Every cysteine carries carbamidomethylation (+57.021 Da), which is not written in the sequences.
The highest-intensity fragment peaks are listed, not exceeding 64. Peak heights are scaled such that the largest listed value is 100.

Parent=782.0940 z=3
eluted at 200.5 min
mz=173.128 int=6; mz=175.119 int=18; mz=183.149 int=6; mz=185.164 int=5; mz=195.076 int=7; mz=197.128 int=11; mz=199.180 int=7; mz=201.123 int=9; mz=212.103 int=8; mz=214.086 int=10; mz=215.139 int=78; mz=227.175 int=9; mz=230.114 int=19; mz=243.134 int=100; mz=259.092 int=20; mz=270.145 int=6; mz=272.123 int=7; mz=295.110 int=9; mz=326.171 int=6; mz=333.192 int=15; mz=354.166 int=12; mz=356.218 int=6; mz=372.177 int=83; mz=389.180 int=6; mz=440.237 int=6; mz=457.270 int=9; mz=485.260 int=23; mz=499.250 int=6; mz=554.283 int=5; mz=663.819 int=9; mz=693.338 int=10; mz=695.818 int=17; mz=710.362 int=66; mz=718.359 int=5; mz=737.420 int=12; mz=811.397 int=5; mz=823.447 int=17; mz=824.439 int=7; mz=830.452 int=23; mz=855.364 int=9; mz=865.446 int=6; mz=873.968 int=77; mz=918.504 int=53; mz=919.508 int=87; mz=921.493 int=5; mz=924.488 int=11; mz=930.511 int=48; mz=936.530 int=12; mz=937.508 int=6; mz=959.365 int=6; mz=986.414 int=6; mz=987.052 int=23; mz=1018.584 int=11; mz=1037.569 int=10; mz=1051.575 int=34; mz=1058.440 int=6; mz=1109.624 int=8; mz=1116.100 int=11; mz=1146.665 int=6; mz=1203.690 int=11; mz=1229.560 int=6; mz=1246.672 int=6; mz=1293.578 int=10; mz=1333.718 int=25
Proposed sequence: IEELLSGENRGPILLPYQFR - 99%
PTMs: none
Theoretical neutral mass: 2343.2587 Da
Intensity explained: 69%
Species: Homo sapiens
Observed mass: 2343.260 Da
Annotated peaks:
ion	m/z
b2	243.134
y7-NH3	919.508
b3	372.177
a2	215.139
y15++	873.968
y5	710.362
y16++	930.511
y18++	1051.575
b4	485.260
y14++	830.452
y17++	987.052
int EE	259.092
y1	175.119
y6	823.447
y12++	737.420
y7	936.530
b3-H2O	354.166
y19++	1116.100
y10	1203.690
y5-NH3	693.338
int LL	227.175
int LS	201.123
int LL-CO	199.180
y9	1146.665
int LS-CO	173.128
int PYQ	389.180
int ELL	356.218

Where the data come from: The sample analysed here came from Homo sapiens. Conditions of this sample: material: cell line; strain: JHOS4. Proteolytic enzyme: trypsin. Peptides were fragmented with HCD.